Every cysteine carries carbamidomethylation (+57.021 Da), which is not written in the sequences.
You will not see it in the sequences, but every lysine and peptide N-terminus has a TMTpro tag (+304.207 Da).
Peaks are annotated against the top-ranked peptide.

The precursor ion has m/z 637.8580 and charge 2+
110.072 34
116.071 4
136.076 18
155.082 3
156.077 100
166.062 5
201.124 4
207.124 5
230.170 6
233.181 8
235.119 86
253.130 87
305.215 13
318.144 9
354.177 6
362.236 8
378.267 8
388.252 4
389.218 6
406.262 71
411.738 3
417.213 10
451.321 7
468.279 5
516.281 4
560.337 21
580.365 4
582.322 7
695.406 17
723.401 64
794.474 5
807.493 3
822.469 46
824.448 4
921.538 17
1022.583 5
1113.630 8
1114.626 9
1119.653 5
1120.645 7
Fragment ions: [(156.077, "y1"), (253.130, "y2"), (235.119, "y2-H2O"), (406.262, "b1"), (723.401, "b4"), (822.469, "b5"), (110.072, "Imm-H"), (560.337, "b3"), (136.076, "Imm-Y"), (695.406, "a4"), (921.538, "b6"), (305.215, "cleaved tag"), (417.213, "int(PGYV)"), (318.144, "int(PGY)"), (378.267, "a1"), (354.177, "y3"), (794.474, "a5"), (1022.583, "b7"), (516.281, "int(PGYVV)"), (201.124, "int(VT)"), (155.082, "int(PG)")]
Top hit: TPGYVVTPH, 99%
Modifications: only the fixed ones | Molecular formula: C53[13C]7H92N12[15N]2O16 | Theoretical neutral mass: 1273.6991 Da | Precursor error: +1.8 ppm | From protein: Glutamine--tRNA ligase (QARS1, P47897) | Species: Homo sapiens | Termini: one end was not made by the enzyme

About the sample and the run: Taxon: Homo sapiens. Recorded for this sample: material: cells; health: childhood B cell precursor acute lymphoblastic leukemia; extract: soluble protein after heat treatment; fraction: 55. Digestion of the proteins employed trypsin. The peptide ions were fragmented by HCD; the mass spectrometer was Q Exactive HF.